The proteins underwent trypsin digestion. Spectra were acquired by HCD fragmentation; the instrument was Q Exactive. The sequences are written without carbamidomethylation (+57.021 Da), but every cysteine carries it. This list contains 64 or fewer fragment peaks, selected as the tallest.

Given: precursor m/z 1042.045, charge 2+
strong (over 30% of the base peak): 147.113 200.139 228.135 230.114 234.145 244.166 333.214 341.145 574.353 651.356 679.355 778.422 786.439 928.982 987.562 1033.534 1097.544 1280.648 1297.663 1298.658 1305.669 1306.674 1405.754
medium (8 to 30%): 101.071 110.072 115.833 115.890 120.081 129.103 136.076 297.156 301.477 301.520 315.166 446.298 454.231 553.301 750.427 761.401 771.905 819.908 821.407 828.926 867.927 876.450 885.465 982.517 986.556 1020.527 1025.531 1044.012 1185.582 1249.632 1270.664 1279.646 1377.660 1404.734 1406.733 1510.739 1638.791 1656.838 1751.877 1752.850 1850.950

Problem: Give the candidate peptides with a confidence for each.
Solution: NLSLGGHVGFDSLPDQLVSK (0.99)

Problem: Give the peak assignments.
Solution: imm Q = 101.071; imm H = 110.072; imm F = 120.081; y1-H2O = 129.103; y1 = 147.113; a2 = 200.139; b2 = 228.135; y2 = 234.145; b3-H2O = 297.156; b3 = 315.166; y3 = 333.214; internal-PDQ = 341.145; y4 = 446.298; internal-LPDQ = 454.231; internal-PDQLV = 553.301; y5 = 574.353; a7 = 651.356; b7 = 679.355; a8 = 750.427; b8-NH3 = 761.401; b8 = 778.422; y7 = 786.439; y16-NH3++ = 819.908; y17-NH3++ = 876.450; b10 = 982.517; y9 = 986.556; y9 isotope = 987.562; precursor-NH3++ = 1033.534; b11 = 1097.544; b13-H2O = 1279.646; b13 = 1297.663; y12 = 1305.669; y13 = 1404.734